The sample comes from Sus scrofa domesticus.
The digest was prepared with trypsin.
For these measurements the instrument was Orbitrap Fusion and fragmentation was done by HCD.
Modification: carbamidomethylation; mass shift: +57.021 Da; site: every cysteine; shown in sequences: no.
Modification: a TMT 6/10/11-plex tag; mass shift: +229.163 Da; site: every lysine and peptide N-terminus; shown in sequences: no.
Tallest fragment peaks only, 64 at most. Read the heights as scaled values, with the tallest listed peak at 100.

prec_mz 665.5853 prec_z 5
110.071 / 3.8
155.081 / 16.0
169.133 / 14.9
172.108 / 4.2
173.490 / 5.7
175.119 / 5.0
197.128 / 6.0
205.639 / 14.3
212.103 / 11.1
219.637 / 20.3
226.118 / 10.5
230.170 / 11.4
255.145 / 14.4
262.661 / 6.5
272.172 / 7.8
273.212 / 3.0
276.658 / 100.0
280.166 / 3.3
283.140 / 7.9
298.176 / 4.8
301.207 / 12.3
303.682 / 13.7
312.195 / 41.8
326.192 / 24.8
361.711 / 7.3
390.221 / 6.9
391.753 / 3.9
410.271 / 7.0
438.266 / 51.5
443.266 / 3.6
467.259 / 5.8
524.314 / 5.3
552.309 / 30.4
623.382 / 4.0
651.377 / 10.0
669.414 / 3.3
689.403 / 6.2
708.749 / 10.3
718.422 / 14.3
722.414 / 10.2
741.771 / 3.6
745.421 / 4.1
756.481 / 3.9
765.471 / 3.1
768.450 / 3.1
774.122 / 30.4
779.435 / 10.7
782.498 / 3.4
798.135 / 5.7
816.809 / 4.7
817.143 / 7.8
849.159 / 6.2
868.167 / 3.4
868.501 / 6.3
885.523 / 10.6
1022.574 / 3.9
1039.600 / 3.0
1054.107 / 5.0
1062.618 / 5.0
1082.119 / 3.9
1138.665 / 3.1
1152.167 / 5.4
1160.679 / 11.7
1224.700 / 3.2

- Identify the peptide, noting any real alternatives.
  AHNVAGPGAPVTTKEPVTVQEILQRPR - near certain, 99%

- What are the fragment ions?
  {"y1": 175.119, "y2": 272.172, "y5": 669.414, "y6": 782.498, "y6++": 391.753, "y8": 1039.600, "y9": 1138.665, "y12++": 718.422, "y16++": 1062.618, "y16+++": 708.749, "y17+++": 741.771, "y18++": 1160.679, "y18+++": 774.122, "y20++": 1224.700, "y20+++": 816.809, "y21+++": 849.159, "y22+++": 868.167, "b1": 301.207, "b2": 438.266, "b2++": 219.637, "b3": 552.309, "b3++": 276.658, "b4": 651.377, "b4++": 326.192, "b5": 722.414, "b5++": 361.711, "b6": 779.435, "b6++": 390.221, "b8++": 467.259, "y2-NH3": 255.145, "y6-NH3": 765.471, "y8-NH3": 1022.574, "y16-NH3++": 1054.107, "y18-NH3++": 1152.167, "a1": 273.212, "a2": 410.271, "a3": 524.314, "a4": 623.382, "GP internal": 155.081, "PV-CO internal": 169.133, "PV internal": 197.128, "GPG internal": 212.103, "AGP internal": 226.118, "PVT-H2O internal": 280.166, "AGPG internal": 283.140, "PVT internal": 298.176, "TTKE internal": 689.403, "PVTTK internal": 756.481, "PVTTKE internal": 885.523, "imm. H": 110.071, "tag ion": 230.170, "y20+++ M+1": 817.143, "y22+++ M+1": 868.501}

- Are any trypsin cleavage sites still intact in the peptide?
  missed=1; after K14.